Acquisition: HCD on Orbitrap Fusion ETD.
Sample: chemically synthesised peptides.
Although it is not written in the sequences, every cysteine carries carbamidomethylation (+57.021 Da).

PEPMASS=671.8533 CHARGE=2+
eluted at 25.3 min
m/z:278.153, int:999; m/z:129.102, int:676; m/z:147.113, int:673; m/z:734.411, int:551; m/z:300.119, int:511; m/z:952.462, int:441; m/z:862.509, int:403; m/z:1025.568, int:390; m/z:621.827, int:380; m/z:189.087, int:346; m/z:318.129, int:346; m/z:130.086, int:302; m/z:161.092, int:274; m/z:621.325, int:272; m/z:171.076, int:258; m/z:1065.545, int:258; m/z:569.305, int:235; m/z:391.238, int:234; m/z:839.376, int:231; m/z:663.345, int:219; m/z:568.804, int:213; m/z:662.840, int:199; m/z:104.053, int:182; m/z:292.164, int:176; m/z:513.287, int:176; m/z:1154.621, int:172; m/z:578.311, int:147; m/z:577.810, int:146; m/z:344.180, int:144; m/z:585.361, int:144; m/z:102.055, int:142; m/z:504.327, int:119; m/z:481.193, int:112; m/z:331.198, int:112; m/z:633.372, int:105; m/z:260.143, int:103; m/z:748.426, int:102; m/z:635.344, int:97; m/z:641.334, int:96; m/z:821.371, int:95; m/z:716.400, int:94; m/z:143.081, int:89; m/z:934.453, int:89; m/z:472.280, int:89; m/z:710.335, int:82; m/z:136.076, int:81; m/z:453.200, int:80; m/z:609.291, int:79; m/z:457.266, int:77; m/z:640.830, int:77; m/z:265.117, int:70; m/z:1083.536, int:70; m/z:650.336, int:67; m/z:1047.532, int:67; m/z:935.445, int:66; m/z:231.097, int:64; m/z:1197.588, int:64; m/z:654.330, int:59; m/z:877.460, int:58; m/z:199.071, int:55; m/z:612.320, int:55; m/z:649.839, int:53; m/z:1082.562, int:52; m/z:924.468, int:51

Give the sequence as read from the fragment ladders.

The neutral mass calculated from the precursor m/z 671.8533 and charge 2+ is 1341.692 Da.

Take water plus a proton (19.018) as the start and read the y series from the C-terminus:
y1 147.113: +128.095 = K
y2 278.153: +131.040 = M
y3 391.238: +113.085 = L/I
y(n) 734.411: +343.173 = a gap of unknown composition
y(n) 862.509: +128.098 = K
y(n) 1025.568: +163.059 = Y
y(n) 1154.621: +129.053 = E
Intact peptide (MH+) less the final y ion: 188.08 = a gap, perhaps G + M, or S + T

From a start of one proton (1.007), the b ions read from the N-terminal end:
b2 189.087: +188.080 = a gap, perhaps G + M, or S + T
b3 318.129: +129.042 = E
b4 481.193: +163.064 = Y
b5 609.291: +128.098 = K
b6 710.335: +101.044 = T
b7 839.376: +129.041 = E
b8 952.462: +113.086 = L/I
b9 1065.545: +113.083 = L/I
Final b -> MH+ less water: 259.14 = a gap, perhaps K + M

These singly charged ions give only part of the sequence: [188.080]EYKTELLMK. Any L could be I.

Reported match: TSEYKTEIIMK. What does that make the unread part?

188.080 Da is TS, whose residues add up to 188.080.
Total: 1341.685 Da calculated, 1341.692 Da from the precursor.

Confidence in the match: highly likely, 90%
Peak labels:
  278.153 y2
  129.102 y1-H2O
  147.113 y1
  734.411 y6
  300.119 b3-H2O
  952.462 b8
  862.509 y7
  1025.568 y8
  621.827 y10²⁺ M+1
  189.087 b2
  318.129 b3
  130.086 y1-NH3
  161.092 a2
  621.325 y10²⁺
  171.076 b2-H2O
  1065.545 b9
  569.305 y9-H2O²⁺ M+1
  391.238 y3
  839.376 b7
  663.345 parent-H2O²⁺ M+1
  568.804 y9-H2O²⁺
  662.840 parent-H2O²⁺
  104.053 M immonium
  292.164 int YK
  513.287 y8²⁺
  1154.621 y9
  578.311 y9²⁺ M+1
  577.810 y9²⁺
  344.180 int TEI
  102.055 E immonium
  481.193 b4
  260.143 y2-H2O
  821.371 b7-H2O
  716.400 y6-H2O
  934.453 b8-H2O
  472.280 int KTEI
  710.335 b6
  136.076 Y immonium
  453.200 a4
  609.291 b5
  457.266 int TEII
  1047.532 b9-H2O
  935.445 b8-H2O M+1
  231.097 int TE
  612.320 y10-H2O²⁺
  924.468 a8